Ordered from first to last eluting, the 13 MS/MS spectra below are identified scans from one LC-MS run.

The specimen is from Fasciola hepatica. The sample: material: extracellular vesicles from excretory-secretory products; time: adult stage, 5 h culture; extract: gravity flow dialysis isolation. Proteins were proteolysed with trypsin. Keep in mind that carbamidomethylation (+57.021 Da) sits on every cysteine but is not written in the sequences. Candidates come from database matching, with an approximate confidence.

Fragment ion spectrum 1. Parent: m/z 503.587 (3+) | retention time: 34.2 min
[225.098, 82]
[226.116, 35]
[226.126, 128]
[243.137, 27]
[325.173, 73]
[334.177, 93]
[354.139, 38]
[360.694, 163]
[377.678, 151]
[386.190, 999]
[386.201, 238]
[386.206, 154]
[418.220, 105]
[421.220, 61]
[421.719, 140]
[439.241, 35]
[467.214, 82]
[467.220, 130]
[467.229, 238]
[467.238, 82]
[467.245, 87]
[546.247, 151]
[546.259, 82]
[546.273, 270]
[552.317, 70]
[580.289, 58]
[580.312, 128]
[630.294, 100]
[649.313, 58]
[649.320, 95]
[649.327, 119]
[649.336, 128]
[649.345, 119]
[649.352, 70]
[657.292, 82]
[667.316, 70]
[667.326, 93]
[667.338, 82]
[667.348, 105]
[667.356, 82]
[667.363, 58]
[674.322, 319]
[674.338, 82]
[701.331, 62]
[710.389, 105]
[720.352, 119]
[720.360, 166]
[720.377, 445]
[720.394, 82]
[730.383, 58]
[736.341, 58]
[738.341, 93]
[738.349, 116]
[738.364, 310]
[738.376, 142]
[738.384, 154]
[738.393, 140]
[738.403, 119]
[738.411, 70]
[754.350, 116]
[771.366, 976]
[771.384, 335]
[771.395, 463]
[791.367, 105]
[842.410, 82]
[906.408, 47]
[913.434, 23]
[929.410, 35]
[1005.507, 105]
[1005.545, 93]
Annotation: 546.26 y4, 674.32 y5, 771.37 y6, 386.19 y6++, 842.41 y7, 225.10 b2, 354.14 b3, 467.23 b4, 580.31 b5, 667.34 b6, 334.18 b6++, 738.38 b7, 418.22 b8++, 546.27 b10++, 657.29 y5-NH3, 754.35 y6-NH3, 377.68 y6-NH3++, 649.33 b6-H2O, 325.17 b6-H2O++, 720.36 b7-H2O, 360.69 b7-H2O++, 552.32 a5, 226.12 int. PQ
Leading candidate: HSEILSAPQQNER [99%]
Mods: none
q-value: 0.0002

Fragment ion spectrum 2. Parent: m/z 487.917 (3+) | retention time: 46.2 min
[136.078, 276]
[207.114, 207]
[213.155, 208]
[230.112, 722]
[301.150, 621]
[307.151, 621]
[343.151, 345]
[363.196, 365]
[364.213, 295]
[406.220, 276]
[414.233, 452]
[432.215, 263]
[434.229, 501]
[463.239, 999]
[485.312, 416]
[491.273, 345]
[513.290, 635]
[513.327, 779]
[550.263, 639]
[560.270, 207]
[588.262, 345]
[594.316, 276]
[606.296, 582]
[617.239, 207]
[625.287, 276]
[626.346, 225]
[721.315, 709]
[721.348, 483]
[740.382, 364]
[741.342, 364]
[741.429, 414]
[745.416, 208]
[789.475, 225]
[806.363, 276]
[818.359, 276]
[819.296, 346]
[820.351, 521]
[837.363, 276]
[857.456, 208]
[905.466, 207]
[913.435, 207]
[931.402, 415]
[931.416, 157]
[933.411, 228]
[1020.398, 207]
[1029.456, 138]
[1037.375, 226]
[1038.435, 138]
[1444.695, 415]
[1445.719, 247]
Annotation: 550.26 y5, 230.11 b2, 301.15 b3, 414.23 b4
Leading candidate: TQAIVIDNGSGVCK [90%]
Mods: only the fixed ones
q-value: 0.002

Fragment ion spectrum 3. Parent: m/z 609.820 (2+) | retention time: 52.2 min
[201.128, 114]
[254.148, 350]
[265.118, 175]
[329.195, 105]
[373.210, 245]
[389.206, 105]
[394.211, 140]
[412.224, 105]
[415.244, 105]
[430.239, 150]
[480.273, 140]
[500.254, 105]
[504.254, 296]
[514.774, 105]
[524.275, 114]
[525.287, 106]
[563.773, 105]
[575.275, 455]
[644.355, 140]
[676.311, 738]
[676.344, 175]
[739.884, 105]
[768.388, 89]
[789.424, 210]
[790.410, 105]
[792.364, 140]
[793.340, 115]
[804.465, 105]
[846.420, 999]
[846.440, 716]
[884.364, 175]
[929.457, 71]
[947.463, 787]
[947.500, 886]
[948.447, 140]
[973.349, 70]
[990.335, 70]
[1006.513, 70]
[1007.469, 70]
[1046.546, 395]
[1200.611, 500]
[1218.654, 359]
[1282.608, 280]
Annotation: 575.28 y5, 789.42 y7, 846.44 y8, 947.46 y9, 1046.55 y10, 373.21 b4, 644.36 b7, 929.46 y9-H2O, 514.77 y10-H2O++, 254.15 b3-H2O, 412.22 b5-H2O
Leading candidate: ATVTGLTADVDR [90%]
Mods: none
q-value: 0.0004

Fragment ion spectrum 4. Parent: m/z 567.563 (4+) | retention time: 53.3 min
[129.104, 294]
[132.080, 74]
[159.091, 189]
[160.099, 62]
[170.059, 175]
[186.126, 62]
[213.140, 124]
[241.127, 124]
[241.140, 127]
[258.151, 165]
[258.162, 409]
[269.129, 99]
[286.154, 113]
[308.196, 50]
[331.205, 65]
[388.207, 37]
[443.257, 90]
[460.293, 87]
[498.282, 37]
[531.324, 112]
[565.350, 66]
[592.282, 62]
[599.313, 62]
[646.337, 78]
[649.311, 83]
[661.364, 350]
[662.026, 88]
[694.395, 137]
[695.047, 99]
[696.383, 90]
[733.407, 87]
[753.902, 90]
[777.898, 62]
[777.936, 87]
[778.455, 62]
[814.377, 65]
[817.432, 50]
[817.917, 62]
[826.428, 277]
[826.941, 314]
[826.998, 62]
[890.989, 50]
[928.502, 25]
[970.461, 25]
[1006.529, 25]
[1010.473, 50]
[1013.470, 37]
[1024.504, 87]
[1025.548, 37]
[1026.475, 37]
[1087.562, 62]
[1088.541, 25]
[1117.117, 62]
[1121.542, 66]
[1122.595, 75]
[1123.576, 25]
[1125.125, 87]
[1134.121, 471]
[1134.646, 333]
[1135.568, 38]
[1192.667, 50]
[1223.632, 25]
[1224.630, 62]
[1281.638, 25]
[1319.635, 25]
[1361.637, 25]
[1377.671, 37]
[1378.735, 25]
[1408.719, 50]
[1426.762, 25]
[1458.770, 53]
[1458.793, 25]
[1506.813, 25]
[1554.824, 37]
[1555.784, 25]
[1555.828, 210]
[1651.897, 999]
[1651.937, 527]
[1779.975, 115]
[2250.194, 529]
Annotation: 460.29 y4, 531.32 y5, 1087.56 y10, 1554.82 y14, 777.94 y14++, 1651.90 y15, 1779.98 y16, 661.36 y18+++, 694.40 y19+++, 286.15 b2, 443.26 y4-NH3, 817.43 y15-H2O++, 599.31 b5-NH3, 696.38 b6-NH3, 258.16 a2, 1134.12 p++, 308.20 int. PPL, 565.35 int. PPLTR, 159.09 immonium W
Leading candidate: WVTTKPPLTRPAWSDAQGKK [90%]
Mods: none
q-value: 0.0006

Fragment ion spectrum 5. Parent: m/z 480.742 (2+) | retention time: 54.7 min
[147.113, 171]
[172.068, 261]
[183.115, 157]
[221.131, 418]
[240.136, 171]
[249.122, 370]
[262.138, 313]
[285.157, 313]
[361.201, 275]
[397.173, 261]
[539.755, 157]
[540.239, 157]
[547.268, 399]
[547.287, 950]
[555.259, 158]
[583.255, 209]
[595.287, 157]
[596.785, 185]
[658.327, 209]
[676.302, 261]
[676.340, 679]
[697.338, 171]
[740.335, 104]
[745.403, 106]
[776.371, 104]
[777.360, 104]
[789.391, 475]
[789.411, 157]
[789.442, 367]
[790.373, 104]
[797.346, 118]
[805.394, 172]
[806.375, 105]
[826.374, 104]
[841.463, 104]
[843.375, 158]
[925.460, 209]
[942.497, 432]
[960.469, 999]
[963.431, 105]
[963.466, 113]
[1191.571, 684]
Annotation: 147.11 y1, 262.14 y2, 361.20 y3, 547.29 y4, 676.34 y5, 789.41 y6, 285.16 b3, 658.33 y5-H2O, 397.17 b4-NH3, 583.26 b5-NH3, 797.35 b7-NH3
Leading candidate: GNLEWVDK [99%]
Mods: none
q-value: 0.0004

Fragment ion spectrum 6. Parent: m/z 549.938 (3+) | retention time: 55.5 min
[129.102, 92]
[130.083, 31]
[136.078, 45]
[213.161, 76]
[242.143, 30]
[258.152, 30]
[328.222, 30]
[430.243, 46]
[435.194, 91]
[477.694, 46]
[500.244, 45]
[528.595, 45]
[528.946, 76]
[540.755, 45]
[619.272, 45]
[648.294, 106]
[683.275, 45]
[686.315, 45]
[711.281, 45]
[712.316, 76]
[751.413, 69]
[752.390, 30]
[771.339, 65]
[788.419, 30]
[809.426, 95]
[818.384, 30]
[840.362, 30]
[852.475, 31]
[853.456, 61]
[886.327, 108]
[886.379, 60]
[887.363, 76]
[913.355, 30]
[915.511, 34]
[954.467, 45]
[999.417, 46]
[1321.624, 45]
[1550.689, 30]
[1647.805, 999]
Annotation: 809.43 y7, 435.19 b3, 711.28 b5, 477.69 b7++, 129.10 y1-H2O, 1647.81 p, 136.08 immonium Y
Leading candidate: RYDM[+15.9949]EKDIASYIK [90%]
Mods: oxidation on M4
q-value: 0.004

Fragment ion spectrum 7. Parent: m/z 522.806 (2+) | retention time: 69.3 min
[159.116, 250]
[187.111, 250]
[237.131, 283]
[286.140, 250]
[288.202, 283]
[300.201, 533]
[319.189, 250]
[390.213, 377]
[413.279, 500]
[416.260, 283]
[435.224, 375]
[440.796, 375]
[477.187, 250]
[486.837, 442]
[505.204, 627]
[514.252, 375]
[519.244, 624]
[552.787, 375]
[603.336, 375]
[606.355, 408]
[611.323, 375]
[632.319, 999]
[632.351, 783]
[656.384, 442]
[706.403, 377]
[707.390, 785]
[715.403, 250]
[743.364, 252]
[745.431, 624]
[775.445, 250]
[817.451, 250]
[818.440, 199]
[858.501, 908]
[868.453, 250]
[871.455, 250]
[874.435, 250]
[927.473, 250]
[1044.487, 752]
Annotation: 390.21 y4, 519.24 y5, 632.35 y6, 745.43 y7, 858.50 y8, 187.11 b2, 413.28 b4, 159.12 a2
Leading candidate: SVLLLESGAR [99%]
Mods: none
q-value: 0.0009

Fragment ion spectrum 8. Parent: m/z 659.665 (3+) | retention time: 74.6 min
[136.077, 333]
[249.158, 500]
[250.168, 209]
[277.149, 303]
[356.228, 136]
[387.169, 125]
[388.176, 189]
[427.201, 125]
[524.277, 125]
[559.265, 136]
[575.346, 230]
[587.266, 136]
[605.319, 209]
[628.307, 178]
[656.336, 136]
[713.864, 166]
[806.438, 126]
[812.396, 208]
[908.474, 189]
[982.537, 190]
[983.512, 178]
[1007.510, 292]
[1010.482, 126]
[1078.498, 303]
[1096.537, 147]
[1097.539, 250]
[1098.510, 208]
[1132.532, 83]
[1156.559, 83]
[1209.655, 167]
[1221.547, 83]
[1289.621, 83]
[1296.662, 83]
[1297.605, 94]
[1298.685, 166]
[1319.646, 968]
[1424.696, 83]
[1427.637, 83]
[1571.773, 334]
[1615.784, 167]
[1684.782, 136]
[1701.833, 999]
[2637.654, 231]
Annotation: 1096.54 y9, 605.32 y10++, 1296.66 y11, 1424.70 y12, 1571.77 y13, 277.15 b2, 1684.78 b14-H2O, 249.16 a2, 136.08 immonium Y
Leading candidate: YLEFQSIDGSYVYHKK [90%]
Mods: none
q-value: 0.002

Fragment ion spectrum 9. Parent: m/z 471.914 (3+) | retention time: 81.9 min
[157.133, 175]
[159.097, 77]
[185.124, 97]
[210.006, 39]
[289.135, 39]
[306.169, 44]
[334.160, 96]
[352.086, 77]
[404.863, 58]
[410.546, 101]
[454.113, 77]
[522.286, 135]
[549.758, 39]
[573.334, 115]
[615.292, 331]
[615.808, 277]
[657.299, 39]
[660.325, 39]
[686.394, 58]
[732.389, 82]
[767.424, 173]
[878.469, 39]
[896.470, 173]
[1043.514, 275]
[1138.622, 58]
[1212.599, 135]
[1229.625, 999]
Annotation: 573.33 y5, 767.42 y7, 896.47 y8, 1043.51 y9, 1229.63 y10, 410.55 y10+++, 878.47 y8-H2O, 1212.60 y10-NH3, 157.13 a2, 334.16 int. WF
Leading candidate: AIWFEGHGELVR [90%]
Mods: none
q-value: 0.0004

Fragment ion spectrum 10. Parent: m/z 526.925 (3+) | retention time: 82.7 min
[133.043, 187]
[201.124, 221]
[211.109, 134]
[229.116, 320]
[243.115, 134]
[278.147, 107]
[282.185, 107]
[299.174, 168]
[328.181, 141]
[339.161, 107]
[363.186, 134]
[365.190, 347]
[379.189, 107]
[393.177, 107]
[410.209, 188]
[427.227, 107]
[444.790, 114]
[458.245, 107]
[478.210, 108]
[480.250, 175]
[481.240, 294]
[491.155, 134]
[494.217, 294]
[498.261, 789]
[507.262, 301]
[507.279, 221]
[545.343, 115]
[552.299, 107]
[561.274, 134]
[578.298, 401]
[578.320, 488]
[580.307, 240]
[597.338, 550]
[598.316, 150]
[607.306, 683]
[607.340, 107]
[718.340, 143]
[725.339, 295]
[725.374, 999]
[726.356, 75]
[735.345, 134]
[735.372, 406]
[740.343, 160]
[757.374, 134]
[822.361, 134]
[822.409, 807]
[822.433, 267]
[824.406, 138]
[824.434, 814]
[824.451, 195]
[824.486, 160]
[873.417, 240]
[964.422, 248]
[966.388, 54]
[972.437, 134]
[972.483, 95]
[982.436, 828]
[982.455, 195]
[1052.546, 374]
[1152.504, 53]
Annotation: 365.19 y3, 607.31 y5, 735.37 y6, 822.41 y7, 982.44 y8, 427.23 b4, 498.26 b5, 597.34 b6, 757.37 b7, 972.44 b9, 718.34 y6-NH3, 964.42 y8-H2O, 339.16 b3-NH3, 410.21 b4-NH3, 480.25 b5-H2O, 481.24 b5-NH3, 580.31 b6-NH3, 740.34 b7-NH3, 299.17 int. NLA, 133.04 immonium C(cam)
Leading candidate: QNLAAVCSQIESMK [99%]
Mods: only the fixed ones
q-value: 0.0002

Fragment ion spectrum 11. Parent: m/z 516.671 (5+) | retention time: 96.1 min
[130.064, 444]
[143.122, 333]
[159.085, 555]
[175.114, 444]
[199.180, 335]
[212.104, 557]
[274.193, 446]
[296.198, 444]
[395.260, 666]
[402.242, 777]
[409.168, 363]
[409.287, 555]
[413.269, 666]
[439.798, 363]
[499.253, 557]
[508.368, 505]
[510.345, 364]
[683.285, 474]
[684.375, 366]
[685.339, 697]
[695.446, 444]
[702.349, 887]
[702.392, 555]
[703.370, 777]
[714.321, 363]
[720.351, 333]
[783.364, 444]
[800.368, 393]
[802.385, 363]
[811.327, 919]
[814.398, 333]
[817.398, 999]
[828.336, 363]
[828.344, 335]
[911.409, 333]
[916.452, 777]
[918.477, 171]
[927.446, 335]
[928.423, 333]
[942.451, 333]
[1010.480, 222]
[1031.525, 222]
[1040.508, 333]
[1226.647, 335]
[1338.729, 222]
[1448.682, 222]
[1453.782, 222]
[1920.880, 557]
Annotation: 175.11 y1, 402.24 y3, 817.40 y6, 916.45 y7, 685.34 y17+++, 413.27 b4, 1338.73 b12, 499.25 y4-NH3, 800.37 y6-NH3, 395.26 b4-H2O, 199.18 a2
Leading candidate: ILVSLVQANRDENPNVDWNQVR [90%]
Mods: none
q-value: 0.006

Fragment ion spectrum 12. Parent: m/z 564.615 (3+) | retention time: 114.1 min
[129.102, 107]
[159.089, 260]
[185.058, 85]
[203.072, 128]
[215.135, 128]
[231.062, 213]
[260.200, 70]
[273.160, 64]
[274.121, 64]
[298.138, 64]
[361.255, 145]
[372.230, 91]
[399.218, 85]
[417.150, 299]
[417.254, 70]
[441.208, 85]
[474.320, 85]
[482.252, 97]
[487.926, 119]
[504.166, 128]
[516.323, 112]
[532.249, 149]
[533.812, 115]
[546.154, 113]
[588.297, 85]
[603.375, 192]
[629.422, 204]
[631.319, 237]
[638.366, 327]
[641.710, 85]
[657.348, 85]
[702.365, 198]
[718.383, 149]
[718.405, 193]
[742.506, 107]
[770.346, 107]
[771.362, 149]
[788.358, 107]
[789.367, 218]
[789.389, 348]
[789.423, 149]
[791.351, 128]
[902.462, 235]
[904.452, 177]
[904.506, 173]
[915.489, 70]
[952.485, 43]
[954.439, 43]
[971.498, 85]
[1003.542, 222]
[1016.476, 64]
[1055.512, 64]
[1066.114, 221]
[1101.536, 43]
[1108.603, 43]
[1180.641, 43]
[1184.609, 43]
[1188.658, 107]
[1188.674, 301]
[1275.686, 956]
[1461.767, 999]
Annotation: 260.20 y2, 474.32 y4, 603.38 y5, 718.41 y6, 1003.54 y8, 1188.66 y10, 1275.69 y11, 1461.77 y12, 487.93 y12+++, 231.06 b2, 504.17 b4, 788.36 b7, 129.10 y1-H2O, 770.35 b7-H2O, 159.09 immonium W
Leading candidate: DDWSGKVWDELTIK [99%]
Mods: none
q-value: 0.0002

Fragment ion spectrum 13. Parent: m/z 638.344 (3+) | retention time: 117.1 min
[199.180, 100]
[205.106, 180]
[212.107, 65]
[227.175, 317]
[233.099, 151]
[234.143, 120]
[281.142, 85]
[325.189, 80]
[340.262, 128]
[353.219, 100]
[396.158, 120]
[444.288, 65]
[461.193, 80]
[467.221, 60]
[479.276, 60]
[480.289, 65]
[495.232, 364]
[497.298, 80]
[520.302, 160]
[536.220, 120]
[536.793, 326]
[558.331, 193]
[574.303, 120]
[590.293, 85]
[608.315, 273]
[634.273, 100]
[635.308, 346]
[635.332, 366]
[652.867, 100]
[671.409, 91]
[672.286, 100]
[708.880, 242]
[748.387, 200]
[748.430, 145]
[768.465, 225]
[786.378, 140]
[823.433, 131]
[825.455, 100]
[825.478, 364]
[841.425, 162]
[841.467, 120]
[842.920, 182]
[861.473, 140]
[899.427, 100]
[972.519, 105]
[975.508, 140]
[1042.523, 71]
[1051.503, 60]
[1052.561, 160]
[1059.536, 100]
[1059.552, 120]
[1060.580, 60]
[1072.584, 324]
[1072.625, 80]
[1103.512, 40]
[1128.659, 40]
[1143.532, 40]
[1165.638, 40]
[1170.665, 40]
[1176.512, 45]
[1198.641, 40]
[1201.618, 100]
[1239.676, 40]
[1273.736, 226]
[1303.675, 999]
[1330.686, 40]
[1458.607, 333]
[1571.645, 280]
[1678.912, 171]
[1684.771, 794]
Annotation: 635.31 y5, 748.39 y6, 861.47 y7, 975.51 y8, 1072.58 y9, 536.79 y9++, 1201.62 y10, 497.30 b5, 841.43 b8, 823.43 b8-H2O
Leading candidate: QIGVVSQEPNLLDMTLR [90%]
Mods: none
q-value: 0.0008